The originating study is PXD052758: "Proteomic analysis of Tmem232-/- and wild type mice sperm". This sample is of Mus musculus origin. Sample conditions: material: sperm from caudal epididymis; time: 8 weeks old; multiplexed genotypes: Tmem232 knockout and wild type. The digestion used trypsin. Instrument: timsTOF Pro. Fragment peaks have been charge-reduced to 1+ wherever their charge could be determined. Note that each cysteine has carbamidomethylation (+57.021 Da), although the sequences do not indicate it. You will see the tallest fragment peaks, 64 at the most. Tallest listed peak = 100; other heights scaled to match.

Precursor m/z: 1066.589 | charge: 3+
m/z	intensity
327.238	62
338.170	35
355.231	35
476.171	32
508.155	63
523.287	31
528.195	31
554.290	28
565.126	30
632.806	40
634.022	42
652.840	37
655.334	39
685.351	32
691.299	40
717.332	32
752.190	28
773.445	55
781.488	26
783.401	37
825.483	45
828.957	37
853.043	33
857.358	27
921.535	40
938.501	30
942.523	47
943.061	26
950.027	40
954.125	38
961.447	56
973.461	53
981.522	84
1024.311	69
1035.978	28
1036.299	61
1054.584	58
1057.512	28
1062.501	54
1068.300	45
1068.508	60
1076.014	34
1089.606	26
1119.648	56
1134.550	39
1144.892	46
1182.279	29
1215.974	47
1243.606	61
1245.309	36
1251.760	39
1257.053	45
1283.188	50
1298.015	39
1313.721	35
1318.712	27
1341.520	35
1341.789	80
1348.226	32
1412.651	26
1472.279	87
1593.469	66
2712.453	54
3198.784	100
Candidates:
#1 ALAVMSCEVLQVLQLSDTAIIPISHHVPR - low
Interpreted peaks:
327.238,a4
355.231,b4
942.523,y8
961.447,b9
981.522,y26(3+)
1348.226,y24-NH3(2+)
2712.453,y24